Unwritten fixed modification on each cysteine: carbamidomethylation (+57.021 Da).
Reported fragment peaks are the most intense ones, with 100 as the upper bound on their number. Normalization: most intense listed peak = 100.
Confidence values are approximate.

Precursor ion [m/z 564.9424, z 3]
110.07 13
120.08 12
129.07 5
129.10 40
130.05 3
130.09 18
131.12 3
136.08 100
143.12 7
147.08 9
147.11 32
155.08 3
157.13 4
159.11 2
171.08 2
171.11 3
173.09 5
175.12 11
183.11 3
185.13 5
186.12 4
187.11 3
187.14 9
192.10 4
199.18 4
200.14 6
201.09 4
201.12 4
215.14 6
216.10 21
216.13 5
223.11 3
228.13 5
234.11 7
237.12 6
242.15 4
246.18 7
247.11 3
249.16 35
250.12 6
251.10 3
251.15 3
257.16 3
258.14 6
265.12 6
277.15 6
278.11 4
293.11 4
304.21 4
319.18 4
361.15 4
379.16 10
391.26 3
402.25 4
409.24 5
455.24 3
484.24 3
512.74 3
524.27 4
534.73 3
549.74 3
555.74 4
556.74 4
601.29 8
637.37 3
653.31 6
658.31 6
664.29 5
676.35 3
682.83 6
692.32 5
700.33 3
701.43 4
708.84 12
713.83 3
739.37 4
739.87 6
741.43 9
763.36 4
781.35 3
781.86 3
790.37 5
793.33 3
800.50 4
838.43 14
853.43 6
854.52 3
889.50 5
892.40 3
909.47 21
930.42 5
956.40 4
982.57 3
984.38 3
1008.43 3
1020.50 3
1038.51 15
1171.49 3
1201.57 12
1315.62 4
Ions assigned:
129.07 int AG
129.10 y1-H2O
130.09 y1-NH3
136.08 immonium Y
147.11 y1
173.09 int EA-CO
186.12 int GK
201.09 int EA
216.10 int TN
237.12 int YT-CO
246.18 y2
247.11 int YT-H2O
249.16 a2
250.12 int NY-CO
257.16 int AGK
258.14 int KE
265.12 int YT
277.15 b2
278.11 int NY
293.11 int YE
361.15 int YTN-H2O
379.16 int YTN
409.24 y3
455.24 y8^2
524.27 y4
601.29 y10^2
653.31 y5
658.31 y11^2
700.33 y12-NH3^2
708.84 y12^2
790.37 y13^2
838.43 y7
909.47 y8
1020.50 y9-H2O
1038.51 y9
1201.57 y10
1315.62 y11
Suggested sequence: IYTNYEAGKEDYVK
Confidence in the match: 0.99
Modified residues: none | Formula: C77H113N17O26 | Explained intensity: 61% | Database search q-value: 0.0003 | Neutral mass: 1691.805 Da | Stretches of unproven order: G8-K9

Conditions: The sample material stems from Bos taurus. Sample details: material: rod outer segment membranes. The digest was prepared with trypsin. The instrument was Orbitrap Exploris 480, and the fragmentation method was HCD.